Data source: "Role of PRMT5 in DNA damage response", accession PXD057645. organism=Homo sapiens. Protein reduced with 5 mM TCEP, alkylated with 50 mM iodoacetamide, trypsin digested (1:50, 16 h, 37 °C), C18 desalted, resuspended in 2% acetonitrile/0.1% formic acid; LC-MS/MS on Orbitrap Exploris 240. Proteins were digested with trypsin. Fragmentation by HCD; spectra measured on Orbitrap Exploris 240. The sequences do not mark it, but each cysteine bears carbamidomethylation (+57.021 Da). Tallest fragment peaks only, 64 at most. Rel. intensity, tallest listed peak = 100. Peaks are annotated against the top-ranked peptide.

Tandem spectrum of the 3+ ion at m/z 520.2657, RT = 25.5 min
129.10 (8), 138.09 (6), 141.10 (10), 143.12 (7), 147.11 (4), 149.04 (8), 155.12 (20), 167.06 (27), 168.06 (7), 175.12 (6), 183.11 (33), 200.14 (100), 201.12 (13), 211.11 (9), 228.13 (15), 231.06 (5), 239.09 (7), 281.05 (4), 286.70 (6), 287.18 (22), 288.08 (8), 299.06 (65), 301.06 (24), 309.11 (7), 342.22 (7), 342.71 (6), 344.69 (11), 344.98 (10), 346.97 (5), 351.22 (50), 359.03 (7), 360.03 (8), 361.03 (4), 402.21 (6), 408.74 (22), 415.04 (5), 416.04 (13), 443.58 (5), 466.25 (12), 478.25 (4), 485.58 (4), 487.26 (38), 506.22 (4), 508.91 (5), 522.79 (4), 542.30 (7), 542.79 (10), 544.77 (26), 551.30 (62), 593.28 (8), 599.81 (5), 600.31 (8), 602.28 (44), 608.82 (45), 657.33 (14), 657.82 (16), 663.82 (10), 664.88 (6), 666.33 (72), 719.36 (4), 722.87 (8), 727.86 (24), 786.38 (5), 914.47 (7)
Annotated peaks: y1 +K = 147.11, y4++ +RLR = 286.70, y5++ +E = 351.22, y6++ +D = 408.74, y7++ +D = 466.25, y8++ +I = 522.79, y9++ +G = 551.30, y10++ +D = 608.82, y11++ +D = 666.33, y12++ +L = 722.87, b2 +NL = 228.13, y1-H2O = 129.10, y5-H2O++ = 342.22, y5-NH3++ = 342.71, y7-NH3 = 914.47, y9-H2O++ = 542.30, y9-NH3++ = 542.79, y10-H2O++ = 599.81, y10-NH3++ = 600.31, y11-H2O++ = 657.33, y11-NH3++ = 657.82, b2-NH3 = 211.11, a2 = 200.14, internal-DD = 231.06, internal-DDG = 288.08
Best candidate: NLDDGIDDERLRK, 99%
Elemental formula: C63H107N21O25; Intensity explained: 50%; Bond coverage: 10 of 12; Measured neutral mass: 1557.775 Da; Stretches of unproven order: R10-R12